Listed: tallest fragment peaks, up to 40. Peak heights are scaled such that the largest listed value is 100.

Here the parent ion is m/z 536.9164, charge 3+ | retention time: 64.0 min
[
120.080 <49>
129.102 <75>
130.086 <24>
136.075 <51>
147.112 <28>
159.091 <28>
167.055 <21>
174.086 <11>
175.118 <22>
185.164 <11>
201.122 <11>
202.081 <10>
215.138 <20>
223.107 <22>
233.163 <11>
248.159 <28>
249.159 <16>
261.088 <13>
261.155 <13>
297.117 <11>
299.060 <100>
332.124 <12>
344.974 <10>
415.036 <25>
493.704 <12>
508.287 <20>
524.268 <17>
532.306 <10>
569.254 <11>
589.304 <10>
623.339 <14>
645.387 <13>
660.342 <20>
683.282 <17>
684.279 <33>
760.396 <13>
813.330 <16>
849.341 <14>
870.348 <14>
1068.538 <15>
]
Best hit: KMEAEMEHVFETK (0.90)
Modified residues: none | Monoisotopic mass: 1607.7324 Da | Error: -3.1 ppm | Bonds covered: 5 of 12 | Organism: Mytilus edulis | Measured neutral mass: 1607.727 Da | Order not fixed by the main ion series: K1-E7, F10-E11
Peak annotations:
[
120.080 <49> "immonium F"
129.102 <75> "y1-H2O"
130.086 <24> "y1-NH3"
136.075 <51> "n/a"
147.112 <28> "y1"
159.091 <28> "n/a"
167.055 <21> "n/a"
174.086 <11> "n/a"
175.118 <22> "n/a"
185.164 <11> "n/a"
201.122 <11> "n/a"
202.081 <10> "n/a"
215.138 <20> "n/a"
223.107 <22> "n/a"
233.163 <11> "n/a"
248.159 <28> "y2"
249.159 <16> "n/a"
261.088 <13> "n/a"
261.155 <13> "n/a"
297.117 <11> "n/a"
299.060 <100> "n/a"
332.124 <12> "MEA internal"
344.974 <10> "n/a"
415.036 <25> "n/a"
493.704 <12> "b8^2+"
508.287 <20> "n/a"
524.268 <17> "y4"
532.306 <10> "n/a"
569.254 <11> "n/a"
589.304 <10> "n/a"
623.339 <14> "y5"
645.387 <13> "n/a"
660.342 <20> "n/a"
683.282 <17> "n/a"
684.279 <33> "n/a"
760.396 <13> "y6"
813.330 <16> "n/a"
849.341 <14> "b7"
870.348 <14> "n/a"
1068.538 <15> "n/a"
]

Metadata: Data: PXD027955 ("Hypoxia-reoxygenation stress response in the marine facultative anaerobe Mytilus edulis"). The sample was sourced from Mytilus edulis. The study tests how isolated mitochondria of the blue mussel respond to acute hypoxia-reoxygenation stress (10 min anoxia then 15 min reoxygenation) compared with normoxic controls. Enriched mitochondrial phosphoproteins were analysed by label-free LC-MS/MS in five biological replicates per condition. Sample conditions: material: digestive gland mitochondria; extract: phosphoprotein enrichment; treatment: hypoxia-reoxygenation (10 min anoxia, 15 min reoxygenation). Digestion enzyme: trypsin. Instrument of acquisition: Q Exactive.